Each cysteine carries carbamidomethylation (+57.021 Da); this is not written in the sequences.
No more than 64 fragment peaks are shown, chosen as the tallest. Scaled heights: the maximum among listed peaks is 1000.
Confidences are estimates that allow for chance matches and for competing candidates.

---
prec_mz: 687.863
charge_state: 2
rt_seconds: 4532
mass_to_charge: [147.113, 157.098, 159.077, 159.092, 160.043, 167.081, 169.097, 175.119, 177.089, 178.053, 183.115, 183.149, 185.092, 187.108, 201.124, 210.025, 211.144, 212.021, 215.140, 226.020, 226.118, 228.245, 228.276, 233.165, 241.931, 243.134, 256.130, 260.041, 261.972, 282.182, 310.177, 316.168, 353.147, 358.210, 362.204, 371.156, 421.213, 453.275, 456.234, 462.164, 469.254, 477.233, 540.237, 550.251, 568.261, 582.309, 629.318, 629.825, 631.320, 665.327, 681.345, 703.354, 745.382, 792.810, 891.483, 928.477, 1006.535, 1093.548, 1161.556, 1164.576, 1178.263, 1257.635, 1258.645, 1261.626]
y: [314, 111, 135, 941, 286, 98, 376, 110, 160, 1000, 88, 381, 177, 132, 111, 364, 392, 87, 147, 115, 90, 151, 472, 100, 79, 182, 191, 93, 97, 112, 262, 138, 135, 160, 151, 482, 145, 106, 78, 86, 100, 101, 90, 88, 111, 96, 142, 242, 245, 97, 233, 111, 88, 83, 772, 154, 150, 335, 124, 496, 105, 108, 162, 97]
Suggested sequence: LPASDPILEEYK, 99%
Molecular formula: C63H99N13O21
Theoretical neutral mass: 1373.7078 Da
Neutral mass: 1373.711 Da
Order not shown by the fragments: S4-D5, P6-I7
Assignments:
- y1, 147.113
- y2, 310.177
- y4, 568.261
- y5, 681.345
- y7, 891.483
- y9, 1093.548
- y10, 1164.576
- y11, 1261.626
- y11++, 631.320
- b2, 211.144
- b3, 282.182
- y3-H2O, 421.213
- y4-H2O, 550.251
- a2, 183.149
- internal-PAS, 256.130
- internal-PASD, 371.156
- internal-PILE, 453.275
- internal-PILEEY, 745.382

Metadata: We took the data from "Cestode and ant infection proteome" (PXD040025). The biological source of the sample is Temnothorax nylanderi. Peptides were generated by digestion with trypsin. Instrument: Q Exactive HF; fragmentation: HCD.